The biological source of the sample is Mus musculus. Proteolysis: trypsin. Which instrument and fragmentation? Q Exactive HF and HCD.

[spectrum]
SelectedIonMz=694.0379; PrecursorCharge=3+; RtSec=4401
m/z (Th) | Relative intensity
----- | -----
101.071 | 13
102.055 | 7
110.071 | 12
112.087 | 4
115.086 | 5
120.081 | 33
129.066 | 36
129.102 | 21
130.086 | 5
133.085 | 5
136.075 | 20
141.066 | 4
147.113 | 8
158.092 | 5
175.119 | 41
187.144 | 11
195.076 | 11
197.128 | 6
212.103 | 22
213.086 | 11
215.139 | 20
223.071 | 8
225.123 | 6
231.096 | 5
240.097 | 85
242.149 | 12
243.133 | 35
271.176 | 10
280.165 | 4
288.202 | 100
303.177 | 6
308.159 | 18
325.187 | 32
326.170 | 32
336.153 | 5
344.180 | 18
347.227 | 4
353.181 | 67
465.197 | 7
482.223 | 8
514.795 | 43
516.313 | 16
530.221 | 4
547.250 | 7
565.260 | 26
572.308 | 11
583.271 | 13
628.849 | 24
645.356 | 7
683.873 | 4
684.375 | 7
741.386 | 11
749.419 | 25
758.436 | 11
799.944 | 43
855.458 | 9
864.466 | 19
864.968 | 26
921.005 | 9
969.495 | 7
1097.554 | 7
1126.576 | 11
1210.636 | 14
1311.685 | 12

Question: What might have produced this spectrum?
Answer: (pyro)-QQLETLQLDGGRLEVELR 99%

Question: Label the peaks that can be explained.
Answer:
- y2, 288.202
- b2, 240.097
- b3, 353.181
- y14^2, 799.944
- y9^2, 514.795
- y1, 175.119
- internal LE, 243.133
- a3, 325.187
- internal LET-H2O, 326.170
- y15^2 M+1, 864.968
- b5-H2O, 565.260
- y13^2, 749.419
- y11^2, 628.849
- a2, 212.103
- internal TL, 215.139
- y15^2, 864.466
- internal LET, 344.180
- y4, 516.313
- b5, 583.271
- Imm-Q, 101.071
- internal QL, 242.149
- y10^2, 572.308
- internal TL-CO, 187.144
- internal ET-H2O, 213.086
- y10-NH3, 1126.576
- y6, 758.436
- y2-NH3, 271.176
- y15-H2O^2, 855.458
- y16^2, 921.005
- b4, 482.223
- b2-NH3, 223.071
- Imm-E, 102.055
- y12-H2O^2 M+1, 684.375
- y5, 645.356
- b4-NH3, 465.197
- internal LE-H2O, 225.123
- internal TL-H2O, 197.128
- y1-NH3, 158.092
- b3-NH3, 336.153
- internal ET, 231.096
- y12-H2O^2, 683.873
- Imm-R-NH3, 112.087